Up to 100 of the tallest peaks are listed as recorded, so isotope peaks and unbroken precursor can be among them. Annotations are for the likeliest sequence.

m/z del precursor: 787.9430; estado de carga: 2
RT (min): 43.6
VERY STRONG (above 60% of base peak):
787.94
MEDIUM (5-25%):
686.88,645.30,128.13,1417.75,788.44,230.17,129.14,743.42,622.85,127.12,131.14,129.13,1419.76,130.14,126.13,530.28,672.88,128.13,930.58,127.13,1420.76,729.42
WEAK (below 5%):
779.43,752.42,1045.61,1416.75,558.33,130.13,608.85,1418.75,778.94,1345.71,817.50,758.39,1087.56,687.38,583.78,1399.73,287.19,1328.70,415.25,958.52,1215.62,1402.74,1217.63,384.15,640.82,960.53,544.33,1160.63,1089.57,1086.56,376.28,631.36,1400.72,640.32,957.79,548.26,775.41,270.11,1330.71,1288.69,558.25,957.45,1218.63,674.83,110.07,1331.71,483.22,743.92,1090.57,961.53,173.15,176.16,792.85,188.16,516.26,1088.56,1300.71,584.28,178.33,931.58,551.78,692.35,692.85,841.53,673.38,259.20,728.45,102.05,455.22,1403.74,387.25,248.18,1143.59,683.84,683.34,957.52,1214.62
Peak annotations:
817.50	y5
930.58	y6 +L
1045.61	y7 +D
1160.63	y8 +D
1288.69	y9 +Q
287.19	b1 +(+229.16)-G
415.25	b2 +Q
530.28	b3 +D
645.30	b4 +D
758.39	b5 +L
558.33	b6++ +K(+229.16)
622.85	b7++ +E
686.88	b8++ +Q
743.42	b9++ +L
259.20	a1
387.25	a2
778.94	precursor-H2O++
779.43	precursor-NH3++
787.94	precursor++
728.45	internal LK(+229.16)EQ
102.05	immonium E
230.17	whole tag
126.13	tag reporter
127.12	tag reporter
127.13	tag reporter
128.13	tag reporter
128.13	tag reporter
129.13	tag reporter
129.14	tag reporter
130.13	tag reporter
130.14	tag reporter
131.14	tag reporter
687.38	b8++ iso1
743.92	b9++ iso1
788.44	precursor++ iso1
931.58	y6 iso1
Proposed sequence: (+229.16)-GQDDLK(+229.16)EQLA
Reliability: very strong, 99%
Lower-ranked matches: -
Error: -0.2 ppm
Share of listed intensity explained: 74%
Cleavages seen: 9 of 9
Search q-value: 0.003
Source protein: Myosin-4 (Myh4, Q5SX39)
Taxon: Mus musculus
Specificity: one end was not made by the enzyme
Order not fixed by the main ion series: none

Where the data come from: Sample species: Mus musculus. The sample: strain: C57BL/6J; material: quadriceps muscle; extract: TiO2 phosphopeptide enrichment (acetyl-lysine flow-through); sex: female; mixed groups: young, aged, aged + Corylin, pooled reference. The proteins underwent trypsin digestion. Source instrument: Orbitrap Fusion Lumos.